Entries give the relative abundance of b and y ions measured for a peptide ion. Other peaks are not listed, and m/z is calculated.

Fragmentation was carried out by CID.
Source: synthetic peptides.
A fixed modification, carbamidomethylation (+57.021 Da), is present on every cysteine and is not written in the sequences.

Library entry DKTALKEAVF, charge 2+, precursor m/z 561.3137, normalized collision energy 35
166.09 9 y1
244.13 27 b2
265.15 11 y2
329.20 5 b6++
336.19 1 y3
345.18 12 b3
393.72 2 b7++
416.21 14 b4
429.24 17 b8++
465.23 52 y4
478.77 100 b9++
503.80 53 y9++
529.30 64 b5
593.33 25 y5
657.39 15 b6
706.41 24 y6
777.45 41 y7
786.44 8 b7
857.47 22 b8
878.50 74 y8
956.54 51 b9

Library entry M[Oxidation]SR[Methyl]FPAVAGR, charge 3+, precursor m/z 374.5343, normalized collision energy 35
116.57 2 y2++
152.09 3 y3++
175.12 9 y1
201.63 15 y4++
203.10 3 b3++
232.14 18 y2
235.07 3 b2
237.15 2 y5++
276.63 14 b4++
285.67 18 y6++
303.18 68 y3
325.16 19 b5++
359.21 20 y7++
360.68 100 b6++
402.25 77 y4
405.19 4 b3
410.21 73 b7++
444.26 8 y8++
445.73 15 b8++
473.28 14 y5
474.24 11 b9++
487.78 7 y9++
552.26 10 b4
570.34 3 y6
720.35 10 b6
819.42 1 b7

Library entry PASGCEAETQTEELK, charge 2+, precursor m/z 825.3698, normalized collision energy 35
256.13 5 b3
260.20 8 y2
313.15 4 b4
389.24 10 y3
424.72 2 y7++
473.18 12 b5
518.28 13 y4
524.76 2 y9++
589.28 4 y10++
602.22 24 b6
619.33 33 y5
669.30 6 y11++
673.26 23 b7
697.81 4 y12++
741.32 14 y13++
747.39 24 y6
776.84 13 y14++
802.30 36 b8
848.44 91 y7
903.35 11 b9
977.48 74 y8
1031.41 21 b10
1048.52 100 y9
1132.46 15 b11
1177.56 49 y10
1261.50 12 b12
1337.59 18 y11
1390.54 23 b13
1394.61 27 y12
1481.64 54 y13
1503.63 13 b14
1552.68 5 y14

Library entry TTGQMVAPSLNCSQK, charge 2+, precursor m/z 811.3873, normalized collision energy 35
388.18 3 b4
502.75 2 y9++
519.22 4 b5
522.23 2 y4
618.29 18 b6
636.28 8 y5
681.83 2 y12++
689.33 23 b7
710.34 7 y13++
749.36 2 y6
786.38 1 b8
836.39 2 y7
933.45 100 y8
986.50 4 b10
1004.48 76 y9
1100.54 1 b11
1103.55 20 y10
1234.59 8 y11
1475.66 1 b14

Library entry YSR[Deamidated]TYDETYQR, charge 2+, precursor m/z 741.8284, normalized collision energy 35
251.10 5 b2
303.18 9 y2
408.19 14 b3
466.24 25 y3
509.24 10 b4
538.24 1 y8++
567.29 29 y4
616.78 32 y9++
654.77 5 b10++
660.30 9 y10++
672.30 7 b5
696.33 27 y5
787.33 9 b6
811.36 59 y6
916.37 4 b7
974.42 65 y7
1017.42 4 b8
1075.47 100 y8
1180.48 3 b9
1232.55 3 y9
1308.54 6 b10

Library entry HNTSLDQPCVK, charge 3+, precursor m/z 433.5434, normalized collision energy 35
147.11 9 y1
220.60 2 b4++
246.18 2 y2
252.11 21 b2
277.14 7 b5++
316.17 15 y5++
334.65 42 b6++
353.16 4 b3
373.68 34 y6++
398.68 62 b7++
406.21 8 y3
440.19 18 b4
447.21 2 b8++
503.26 100 y4
524.26 3 y9++
527.22 3 b9++
553.27 50 b5
576.76 26 b10++
631.32 18 y5
668.30 19 b6
746.35 15 y6
796.36 8 b7

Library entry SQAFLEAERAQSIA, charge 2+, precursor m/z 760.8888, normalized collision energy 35
287.14 4 b3
290.17 7 y3
387.71 1 y7++
418.23 9 y4
423.23 1 y8++
434.20 3 b4
489.27 8 y5
516.76 6 b9++
544.29 11 y10++
547.29 10 b5
552.28 1 b10++
616.31 48 b11++
617.82 6 y11++
645.37 27 y6
653.34 17 y12++
659.82 62 b12++
676.33 12 b6
716.36 100 b13++
717.37 92 y13++
747.37 12 b7
774.41 12 y7
845.45 13 y8
876.41 13 b8
974.49 19 y9
1032.51 25 b9
1087.57 9 y10
1103.55 31 b10
1231.61 51 b11
1234.64 4 y11
1305.68 6 y12
1318.64 10 b12

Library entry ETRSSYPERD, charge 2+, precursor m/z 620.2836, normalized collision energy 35
290.15 9 y2
340.16 2 y5++
383.67 2 y6++
474.23 4 b4
505.24 9 y8++
516.24 13 y4
553.76 15 b9++
555.76 100 y9++
561.26 2 b5
724.33 3 b6
766.34 4 y6
853.37 6 y7
950.42 5 b8

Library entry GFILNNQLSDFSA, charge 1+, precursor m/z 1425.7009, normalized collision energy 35
526.21 2 y5
639.30 3 y6
767.36 11 y7
787.41 7 b7
881.40 6 y8
900.49 23 b8
987.53 15 b9
995.44 5 y9
1102.55 41 b10
1108.53 31 y10
1221.61 16 y11
1249.62 100 b11
1336.65 66 b12
1368.68 2 y12

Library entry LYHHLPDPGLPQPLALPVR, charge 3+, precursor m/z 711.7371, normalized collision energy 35
371.24 6 y3
383.25 10 y7++
438.72 5 b7++
484.32 10 y4
487.25 4 b8++
495.81 100 y9++
515.76 7 b9++
551.27 2 b4
552.35 5 y10++
555.36 8 y5
572.30 35 b10++
620.83 5 b11++
629.39 65 y12++
664.36 14 b5
668.45 3 y6
684.86 46 b12++
686.90 3 y13++
733.38 6 b13++
735.43 6 y14++
761.41 2 b6
765.50 78 y7
789.92 10 b14++
791.97 4 y15++
825.44 11 b15++
860.50 2 y16++
876.44 41 b7
881.99 9 b16++
893.56 3 y8
929.03 1 y17++
973.49 4 b8
990.61 31 y9
1030.51 3 b9
1103.69 1 y10
1143.59 77 b10
1160.71 1 y11
1257.77 1 y12
1368.71 4 b12

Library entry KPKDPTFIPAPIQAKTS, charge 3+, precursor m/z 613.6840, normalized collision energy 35
203.62 1 y4++
226.15 1 b2
335.19 2 y3
372.72 20 y7++
406.23 2 y4
407.73 7 b7++
456.76 100 y9++
464.27 86 b8++
469.28 3 b4
513.30 19 y10++
534.29 6 y5
548.31 45 b10++
566.33 1 b5
586.84 6 y11++
596.84 3 b11++
647.37 1 y6
653.38 4 b12++
667.38 2 b6
685.89 2 y13++
717.41 6 b13++
744.43 28 y7
752.93 8 b14++
807.45 4 y15++
814.45 9 b7
815.46 8 y8
816.98 9 b15++
855.97 2 y16++
867.50 15 b16++
912.51 67 y9
927.53 48 b8
1025.60 2 y10
1095.62 4 b10

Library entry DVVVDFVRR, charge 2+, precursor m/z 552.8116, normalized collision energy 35
175.12 10 y1
215.10 15 b2
289.18 69 y4++
314.17 26 b3
331.22 2 y2
346.70 5 y5++
396.23 10 y6++
413.24 9 b4
430.29 11 y3
445.76 26 y7++
465.76 2 b8++
495.30 100 y8++
528.27 4 b5
577.36 33 y4
675.33 28 b6
692.38 9 y5
774.40 27 b7
791.45 7 y6
890.52 2 y7
930.50 21 b8

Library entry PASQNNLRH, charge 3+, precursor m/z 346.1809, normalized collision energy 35
156.08 32 y1
156.59 2 y2++
169.10 13 b2
213.13 4 y3++
256.13 2 b3
270.16 9 y4++
312.18 23 y2
327.18 4 y5++
384.19 9 b4
425.26 23 y3
434.72 100 y7++
441.23 43 b8++
470.24 66 y8++
498.23 6 b5
539.30 6 y4
612.27 6 b6
653.35 4 y5